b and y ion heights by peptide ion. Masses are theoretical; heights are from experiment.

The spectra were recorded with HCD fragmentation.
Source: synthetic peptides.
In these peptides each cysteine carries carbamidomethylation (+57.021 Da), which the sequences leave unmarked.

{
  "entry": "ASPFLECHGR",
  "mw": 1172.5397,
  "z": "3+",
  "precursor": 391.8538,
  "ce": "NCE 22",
  "mzs": [508.243,459.716,386.182,159.076,771.357,658.273,265.119,529.230,918.425,232.140,369.199,551.759,329.640],
  "intensities": [100.0,34.7,24.5,22.4,16.3,12.2,6.1,6.1,6.1,4.1,4.1,4.1,2.0],
  "annotation": ["y8 2+","y7 2+","y6 2+","b2","y6","y5","y4 2+","y4","y7","y2","y3","y9 2+","y5 2+"]
}

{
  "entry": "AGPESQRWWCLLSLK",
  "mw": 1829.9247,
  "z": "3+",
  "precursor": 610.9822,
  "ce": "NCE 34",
  "mzs": [738.893,803.414,147.113,347.229,851.940,260.197,880.451,733.428,695.377,129.066,460.313,573.397,631.347,226.119,919.507,1105.586,355.161,442.193,726.353,1261.687],
  "intensities": [100.0,93.0,34.0,31.0,27.0,19.0,18.0,16.0,14.0,11.0,11.0,8.0,8.0,6.0,6.0,4.0,2.0,2.0,2.0,2.0],
  "annotation": ["y11 2+","y12 2+","y1","y3","y13 2+","y2","y14 2+","y6","y10 2+","b2","y4","y5","y9 2+","b3","y7","y8","b4","b5","b7","y9"]
}

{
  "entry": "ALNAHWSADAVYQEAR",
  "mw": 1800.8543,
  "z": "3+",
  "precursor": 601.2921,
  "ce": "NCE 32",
  "mzs": [666.321,1037.480,503.257,966.443,375.199,765.389,246.156,333.664,1136.548,483.725,507.267,693.347,175.119,836.426,185.128,780.379,951.453,519.244,851.416,1109.522,716.834,809.374,1295.601,299.171,1022.490],
  "intensities": [100.0,38.0,37.0,24.0,17.0,15.0,14.0,10.0,10.0,8.0,8.0,8.0,6.0,6.0,5.0,5.0,5.0,4.0,4.0,4.0,3.0,3.0,3.0,2.0,2.0],
  "annotation": ["y5","b10","y4","b9","y3","y6","y2","y5 2+","b11","b9 2+","b5","b6","y1","y7","b2","b7","y8","b10 2+","b8","y10","y12 2+","y14 2+","y11","b3","y9"]
}

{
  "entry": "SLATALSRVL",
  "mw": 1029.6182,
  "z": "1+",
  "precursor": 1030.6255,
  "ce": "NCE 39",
  "mzs": [201.123,272.160,373.208,444.245,800.462,474.303,557.329,658.425,387.271,231.170,899.531,587.388,759.472,644.361,830.509,943.594],
  "intensities": [100.0,70.9,55.8,51.2,50.0,18.6,14.0,14.0,12.8,11.6,11.6,8.1,5.8,4.7,4.7,1.2],
  "annotation": ["b2","b3","b4","b5","b8","y4","b6","y6","y3","y2","b9","y5","y7","b7","y8","y9"]
}

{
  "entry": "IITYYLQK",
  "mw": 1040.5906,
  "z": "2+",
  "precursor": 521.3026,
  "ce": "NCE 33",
  "mzs": [815.430,551.319,388.255,227.175,275.171,714.382,928.514,147.113,328.223,654.350],
  "intensities": [100.0,28.0,27.0,25.0,23.0,18.0,16.0,8.0,3.0,1.0],
  "annotation": ["y6","y4","y3","b2","y2","y5","y7","y1","b3","b5"]
}

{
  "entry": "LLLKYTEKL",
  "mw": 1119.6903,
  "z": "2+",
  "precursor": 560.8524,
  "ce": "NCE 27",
  "mzs": [894.529,504.310,227.175,781.445,447.768,653.350,861.508,260.197,1007.614,132.102,495.305,490.287,340.259,732.465,631.418,391.226,389.239,468.354],
  "intensities": [100.0,91.0,84.0,52.0,47.0,40.0,40.0,28.0,18.0,16.0,15.0,13.0,10.0,10.0,7.0,6.0,5.0,5.0],
  "annotation": ["y7","y8 2+","b2","y6","y7 2+","y5","b7","y2","y8","y1","b8 2+","y4","b3","b6","b5","y6 2+","y3","b4"]
}

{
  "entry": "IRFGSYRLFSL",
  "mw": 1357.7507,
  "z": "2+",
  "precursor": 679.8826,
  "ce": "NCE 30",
  "mzs": [623.341,1089.573,219.134,270.192,440.743,614.335,942.504,570.819,132.102,497.285,798.451,885.483,366.202,417.261,724.378],
  "intensities": [100.0,22.0,9.0,9.0,9.0,7.0,6.0,4.0,3.0,2.0,2.0,2.0,1.0,1.0,1.0],
  "annotation": ["y10 2+","y9","y2","b2","b7 2+","b10 2+","y8","b9 2+","y1","b8 2+","y6","y7","y3","b3","b6"]
}

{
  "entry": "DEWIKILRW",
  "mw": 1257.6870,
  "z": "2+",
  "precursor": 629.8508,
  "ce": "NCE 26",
  "mzs": [715.461,507.816,431.156,572.337,828.545,527.806,587.366,474.282,544.240,785.419,245.077,1014.625,361.198,414.776,898.503,358.234],
  "intensities": [100.0,81.0,69.0,53.0,53.0,49.0,46.0,21.0,21.0,14.0,13.0,12.0,10.0,6.0,5.0,3.0],
  "annotation": ["y5","y7 2+","b3","y8 2+","y6","b8 2+","y4","y3","b4","b6","b2","y7","y2","y6 2+","b7","y5 2+"]
}

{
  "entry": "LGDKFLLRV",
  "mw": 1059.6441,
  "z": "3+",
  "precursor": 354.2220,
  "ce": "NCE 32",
  "mzs": [647.424,500.355,387.271,388.263,274.187,775.519,474.287,561.303,171.113,414.235,445.777,674.387],
  "intensities": [100.0,60.0,32.0,11.0,8.0,7.0,6.0,4.0,2.0,1.0,1.0,1.0],
  "annotation": ["y5","y4","y3","y6 2+","y2","y6","y8 2+","b5","b2","b4","y7 2+","b6"]
}

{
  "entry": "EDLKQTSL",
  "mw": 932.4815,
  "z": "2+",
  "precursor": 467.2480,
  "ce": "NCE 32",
  "mzs": [132.102,219.134,576.335,245.077,689.419,715.362,614.314,802.394,804.446,358.161,486.256,448.240],
  "intensities": [100.0,60.0,33.0,26.0,13.0,12.0,11.0,8.0,7.0,4.0,4.0,3.0],
  "annotation": ["y1","y2","y5","b2","y6","b6","b5","b7","y7","b3","b4","y4"]
}

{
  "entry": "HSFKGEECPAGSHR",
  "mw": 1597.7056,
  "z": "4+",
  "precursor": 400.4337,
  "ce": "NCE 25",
  "mzs": [488.203,456.231,399.210,527.268,312.664,624.321,312.178,175.119,228.619,408.188,200.109,225.098,156.593,392.680,572.248,325.804,372.167,536.729,550.233,600.759,343.666,487.889,500.262,686.326],
  "intensities": [100.0,83.0,13.0,10.0,9.0,9.0,8.0,6.0,5.0,5.0,4.0,4.0,3.0,3.0,3.0,2.0,2.0,2.0,2.0,2.0,1.0,1.0,1.0,1.0],
  "annotation": ["b8 2+","y4","y3","y5","y6 2+","y6","y2","y1","y4 2+","b7 2+","y3 2+","b2","y2 2+","y7 2+","b10 2+","b8 3+","b3","b9 2+","y10 2+","b11 2+","b6 2+","y13 3+","b4","b6"]
}